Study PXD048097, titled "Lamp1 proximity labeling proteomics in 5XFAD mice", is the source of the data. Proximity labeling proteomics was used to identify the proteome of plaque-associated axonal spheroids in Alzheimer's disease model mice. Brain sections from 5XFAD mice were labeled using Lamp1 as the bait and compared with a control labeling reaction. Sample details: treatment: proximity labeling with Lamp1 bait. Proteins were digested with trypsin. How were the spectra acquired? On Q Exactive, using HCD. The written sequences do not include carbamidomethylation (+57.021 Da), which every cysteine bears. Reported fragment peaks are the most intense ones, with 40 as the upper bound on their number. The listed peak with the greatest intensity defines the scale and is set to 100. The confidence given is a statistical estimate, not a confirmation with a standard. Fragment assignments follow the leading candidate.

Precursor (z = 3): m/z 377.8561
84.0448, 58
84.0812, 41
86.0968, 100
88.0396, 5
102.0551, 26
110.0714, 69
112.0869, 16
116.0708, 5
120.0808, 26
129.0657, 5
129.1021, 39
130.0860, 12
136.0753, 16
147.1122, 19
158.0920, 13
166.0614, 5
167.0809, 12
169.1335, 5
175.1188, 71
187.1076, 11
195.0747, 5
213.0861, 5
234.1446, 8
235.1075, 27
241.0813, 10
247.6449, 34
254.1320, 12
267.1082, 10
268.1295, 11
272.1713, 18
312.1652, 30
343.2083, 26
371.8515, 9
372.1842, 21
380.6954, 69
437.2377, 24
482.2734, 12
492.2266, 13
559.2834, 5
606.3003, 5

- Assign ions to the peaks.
  86.0968 immonium L/I
175.1188 y1
110.0714 immonium H
380.6954 y5++
84.0448 immonium E-H2O
247.6449 y3++
312.1652 y4++
102.0551 a1
437.2377 y6++
372.1842 precursor-NH3+++
112.0869 immonium R-NH3
136.0753 immonium Y
158.0920 y1-NH3
254.1320 y5+++
241.0813 b2-H2O
267.1082 internal HE
371.8515 precursor-H2O+++
606.3003 y4-NH3

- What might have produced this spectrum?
  EEIHEYRR
Match probability: 99%
Also possible: none in contention